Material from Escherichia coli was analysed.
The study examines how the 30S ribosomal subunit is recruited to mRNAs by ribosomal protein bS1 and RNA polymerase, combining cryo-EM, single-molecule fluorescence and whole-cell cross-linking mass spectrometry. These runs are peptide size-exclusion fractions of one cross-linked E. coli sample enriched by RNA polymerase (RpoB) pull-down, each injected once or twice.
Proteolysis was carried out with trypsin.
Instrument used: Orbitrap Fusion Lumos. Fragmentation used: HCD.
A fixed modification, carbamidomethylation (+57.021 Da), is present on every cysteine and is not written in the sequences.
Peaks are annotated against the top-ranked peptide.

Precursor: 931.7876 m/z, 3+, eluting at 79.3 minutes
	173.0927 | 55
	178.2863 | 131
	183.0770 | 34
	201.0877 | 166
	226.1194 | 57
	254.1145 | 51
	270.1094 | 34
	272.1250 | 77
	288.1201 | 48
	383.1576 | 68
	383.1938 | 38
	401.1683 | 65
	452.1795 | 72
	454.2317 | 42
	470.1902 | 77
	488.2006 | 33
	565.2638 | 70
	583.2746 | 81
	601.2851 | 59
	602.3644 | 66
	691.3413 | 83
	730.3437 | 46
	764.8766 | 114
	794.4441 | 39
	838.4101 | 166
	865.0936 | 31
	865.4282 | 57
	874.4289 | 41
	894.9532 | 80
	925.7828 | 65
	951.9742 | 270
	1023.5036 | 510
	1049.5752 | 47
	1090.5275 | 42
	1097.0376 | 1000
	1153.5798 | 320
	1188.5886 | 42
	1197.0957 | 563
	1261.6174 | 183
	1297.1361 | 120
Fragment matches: a2+ at 173.0927, b2-H2O+ at 183.0770, b2+ at 201.0877, b3-H2O+ at 254.1145, internal AES-H2O at 270.1094, b3+ at 272.1250, internal AES at 288.1201, b4-H2O+ at 383.1576, b4+ at 401.1683, b5-H2O+ at 470.1902, b5+ at 488.2006, b6-H2O+ at 583.2746, b6+ at 601.2851, y6+ at 602.3644, y12++ at 691.3413, b7-H2O+ at 730.3437, y13++ at 764.8766, y14++ at 838.4101, y22+++ at 865.0936, y22+++ isotope at 865.4282, y15++ at 894.9532, precursor-H2O+++ at 925.7828, y16++ at 951.9742, y17++ at 1023.5036, y18++ at 1097.0376, y19++ at 1153.5798, y20-NH3++ at 1188.5886, y20++ at 1197.0957, y21++ at 1261.6174, y22++ at 1297.1361
Hits:
  EAAESLFE(+14.02)NLFFSE(+14.02)DRYDLSAVGR (0.35)
  EAAESLFE(+14.02)NLFFSEDR(+14.02)YDLSAVGR (0.20)
  EAAESLFE(+14.02)NLFFSED(+14.02)RYDLSAVGR (0.15)
  EAAESLFE(+14.02)NLFFSEDRYD(+14.02)LSAVGR (0.15)
The peaks do not settle the modification site.
Organism: Escherichia coli; Precursor neutral mass: 2792.341 Da